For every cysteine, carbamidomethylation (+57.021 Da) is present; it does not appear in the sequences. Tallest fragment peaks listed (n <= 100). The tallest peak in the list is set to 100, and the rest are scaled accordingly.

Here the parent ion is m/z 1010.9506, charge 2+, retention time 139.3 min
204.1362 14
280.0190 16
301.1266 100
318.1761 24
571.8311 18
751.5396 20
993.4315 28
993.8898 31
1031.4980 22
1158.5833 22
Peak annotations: 204.14 is y2 | 301.13 is b2 | 318.18 is y3 | 1158.58 is y11
Peptide matches: {"YHGFDNEPEAVMDVVNGK": "60%"}
Precursor neutral mass: 2019.887 Da

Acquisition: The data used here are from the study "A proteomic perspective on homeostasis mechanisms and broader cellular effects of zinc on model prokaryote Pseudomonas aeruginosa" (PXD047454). Biological source: Pseudomonas aeruginosa PAO1. Proteomic study of how zinc availability affects Pseudomonas aeruginosa, comparing cultures grown in M9 minimal medium with or without 14.2 µM added Zn2+. Strain MPAO1 and a cntM knockout unable to make the zinc-complexing metabolite pseudopaline were used, with biological triplicates analysed by both DDA and DIA. Digested with trypsin. Data were collected on Q Exactive.